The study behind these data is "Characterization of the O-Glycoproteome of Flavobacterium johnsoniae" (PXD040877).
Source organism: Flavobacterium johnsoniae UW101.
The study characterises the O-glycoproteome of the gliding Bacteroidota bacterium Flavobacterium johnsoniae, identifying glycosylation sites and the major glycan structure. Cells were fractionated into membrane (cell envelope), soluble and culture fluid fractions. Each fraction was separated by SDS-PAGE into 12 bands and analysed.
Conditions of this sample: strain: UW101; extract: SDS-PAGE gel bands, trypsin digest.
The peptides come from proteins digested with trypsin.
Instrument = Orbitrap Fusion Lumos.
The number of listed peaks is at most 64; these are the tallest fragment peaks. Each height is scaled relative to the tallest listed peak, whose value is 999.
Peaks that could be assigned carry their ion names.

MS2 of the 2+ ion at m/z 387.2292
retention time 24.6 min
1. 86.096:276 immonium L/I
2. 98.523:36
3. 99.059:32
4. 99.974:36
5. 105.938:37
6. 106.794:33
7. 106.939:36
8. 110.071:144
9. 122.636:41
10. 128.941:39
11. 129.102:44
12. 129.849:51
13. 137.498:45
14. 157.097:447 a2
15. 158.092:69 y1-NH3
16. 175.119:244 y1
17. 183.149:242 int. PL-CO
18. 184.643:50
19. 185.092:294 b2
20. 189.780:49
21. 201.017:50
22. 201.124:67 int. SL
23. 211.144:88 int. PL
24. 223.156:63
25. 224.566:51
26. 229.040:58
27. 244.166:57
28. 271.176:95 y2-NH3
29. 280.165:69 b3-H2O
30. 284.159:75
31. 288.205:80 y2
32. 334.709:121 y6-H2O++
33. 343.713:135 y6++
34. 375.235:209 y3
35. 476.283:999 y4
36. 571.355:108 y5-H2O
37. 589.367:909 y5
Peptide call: SPLTSLR, firm, 99%
Modified residues: none | Error: -0.6 ppm | Backbone bonds with an ion: 6 of 6 | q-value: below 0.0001 | Protein match: Uncharacterized protein (Fjoh_2059, A5FI83) | Residues: 2084-2090 | Taxon: Flavobacterium johnsoniae | Measured neutral mass: 772.444 Da | Order not shown by the fragments: none